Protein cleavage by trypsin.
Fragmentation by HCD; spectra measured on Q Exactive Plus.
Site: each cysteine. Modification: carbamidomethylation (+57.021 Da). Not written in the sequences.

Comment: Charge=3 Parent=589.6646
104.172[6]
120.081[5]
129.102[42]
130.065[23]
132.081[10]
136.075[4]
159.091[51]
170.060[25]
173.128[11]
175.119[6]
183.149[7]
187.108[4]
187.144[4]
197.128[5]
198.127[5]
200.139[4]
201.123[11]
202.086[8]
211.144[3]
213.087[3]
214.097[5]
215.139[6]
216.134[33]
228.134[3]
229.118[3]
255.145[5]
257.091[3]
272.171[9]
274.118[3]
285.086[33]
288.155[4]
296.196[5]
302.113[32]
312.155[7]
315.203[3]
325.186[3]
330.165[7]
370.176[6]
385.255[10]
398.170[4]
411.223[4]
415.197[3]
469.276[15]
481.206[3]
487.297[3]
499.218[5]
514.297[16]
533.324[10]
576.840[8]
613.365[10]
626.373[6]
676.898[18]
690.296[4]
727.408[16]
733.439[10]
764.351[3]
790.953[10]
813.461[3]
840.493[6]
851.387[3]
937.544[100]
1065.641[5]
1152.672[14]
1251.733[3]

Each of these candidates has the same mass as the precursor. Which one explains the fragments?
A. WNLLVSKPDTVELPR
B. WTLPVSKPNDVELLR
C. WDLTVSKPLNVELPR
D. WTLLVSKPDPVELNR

Answer: C
b and y ions with a match: 7 for A, 3 for B, 20 for C and 5 for D.

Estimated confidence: 99%
Labelled peaks:
m/z 937.544: y8
m/z 159.091: immonium W
m/z 216.134: SK internal
m/z 302.113: b2
m/z 676.898: y12(2+)
m/z 727.408: y6
m/z 514.297: y4
m/z 469.276: y8(2+)
m/z 1152.672: y10
m/z 201.123: TV internal
m/z 173.128: TV-CO internal
m/z 733.439: y13(2+)
m/z 790.953: y14(2+)
m/z 385.255: y3
m/z 613.365: y5
m/z 533.324: y9(2+)
m/z 272.171: y2
m/z 576.840: y10(2+)
m/z 183.149: PL-CO internal
m/z 312.155: DLT-H2O internal
m/z 330.165: DLT internal
m/z 626.373: y11(2+)
m/z 840.493: y7
m/z 175.119: y1
m/z 215.139: LT internal
m/z 1065.641: y9
m/z 197.128: LT-H2O internal
m/z 255.145: y2-NH3
m/z 187.108: VS internal
m/z 288.155: TVS internal
m/z 187.144: LT-CO internal
m/z 200.139: LN-CO internal
m/z 229.118: DL internal
m/z 325.186: PLN internal
m/z 274.118: a2
m/z 211.144: PL internal
m/z 415.197: b3
m/z 315.203: VSK internal
m/z 1251.733: y11
m/z 228.134: LN internal